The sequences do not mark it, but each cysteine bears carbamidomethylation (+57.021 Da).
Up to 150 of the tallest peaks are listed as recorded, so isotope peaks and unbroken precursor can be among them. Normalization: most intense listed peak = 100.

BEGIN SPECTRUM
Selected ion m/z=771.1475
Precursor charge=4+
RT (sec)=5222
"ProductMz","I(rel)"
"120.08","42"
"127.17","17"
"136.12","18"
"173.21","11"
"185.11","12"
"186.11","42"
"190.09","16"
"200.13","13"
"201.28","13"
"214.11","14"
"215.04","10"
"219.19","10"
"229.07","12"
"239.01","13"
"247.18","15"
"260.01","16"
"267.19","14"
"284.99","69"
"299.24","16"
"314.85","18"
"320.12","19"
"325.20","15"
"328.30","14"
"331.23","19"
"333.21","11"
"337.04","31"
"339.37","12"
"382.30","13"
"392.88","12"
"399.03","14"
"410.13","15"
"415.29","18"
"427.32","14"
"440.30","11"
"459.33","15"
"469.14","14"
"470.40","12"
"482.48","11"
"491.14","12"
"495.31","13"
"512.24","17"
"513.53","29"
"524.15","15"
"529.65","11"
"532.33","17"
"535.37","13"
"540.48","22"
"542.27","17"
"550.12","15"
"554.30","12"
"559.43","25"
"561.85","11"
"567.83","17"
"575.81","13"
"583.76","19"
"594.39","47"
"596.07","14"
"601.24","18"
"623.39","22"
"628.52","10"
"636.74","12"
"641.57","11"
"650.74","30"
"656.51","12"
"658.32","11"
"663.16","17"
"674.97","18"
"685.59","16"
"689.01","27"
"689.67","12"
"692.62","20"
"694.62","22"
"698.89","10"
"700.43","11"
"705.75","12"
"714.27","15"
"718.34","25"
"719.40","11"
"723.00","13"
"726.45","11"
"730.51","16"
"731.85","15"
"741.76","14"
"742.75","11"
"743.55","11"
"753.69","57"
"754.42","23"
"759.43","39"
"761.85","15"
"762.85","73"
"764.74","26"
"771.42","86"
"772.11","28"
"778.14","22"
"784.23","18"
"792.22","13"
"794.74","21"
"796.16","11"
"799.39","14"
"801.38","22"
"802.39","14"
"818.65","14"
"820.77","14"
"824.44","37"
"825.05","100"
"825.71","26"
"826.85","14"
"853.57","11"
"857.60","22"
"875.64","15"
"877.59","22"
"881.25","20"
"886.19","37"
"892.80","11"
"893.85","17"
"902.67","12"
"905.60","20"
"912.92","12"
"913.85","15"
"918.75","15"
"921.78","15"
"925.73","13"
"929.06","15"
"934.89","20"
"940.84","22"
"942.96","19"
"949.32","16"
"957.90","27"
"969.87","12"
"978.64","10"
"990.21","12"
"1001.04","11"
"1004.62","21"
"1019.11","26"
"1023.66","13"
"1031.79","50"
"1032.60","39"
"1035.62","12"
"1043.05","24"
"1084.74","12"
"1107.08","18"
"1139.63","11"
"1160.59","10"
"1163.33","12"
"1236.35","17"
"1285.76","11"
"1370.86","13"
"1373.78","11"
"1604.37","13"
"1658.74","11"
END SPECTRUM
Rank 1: NVANIVPPSQPDGAYHGTSSAIEFAVQALK (99%)
PTMs: none; Cleavages seen: 11 of 29; Order not fixed by the main ion series: N1-V2, N4-I5, P7-Q10, P11-D12, G13-Y15, H16-I22, E23-V26, L29-K30
Assigned peaks:
120.08	imm(F)
136.12	imm(Y)
186.11	a2
214.11	b2
260.01	y2
267.19	b3-18
284.99	b3
331.23	y3
459.33	y4
512.24	b5
594.39	b6-17
762.85	b15^2+
824.44	y24^3+
905.60	y8
925.73	y18^2+
1031.79	y20^2+
1236.35	y24^2+
1285.76	y25^2+

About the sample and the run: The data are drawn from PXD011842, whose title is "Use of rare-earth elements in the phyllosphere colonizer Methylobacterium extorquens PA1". Sample organism: Methylorubrum extorquens PA1. Conditions of this sample: strain: PA1; material: bacterial cells. The protein sample was treated with trypsin for digestion. Run on Orbitrap Fusion, fragmented with HCD. Fragments were measured at unit resolution, so match them within 0.5 m/z.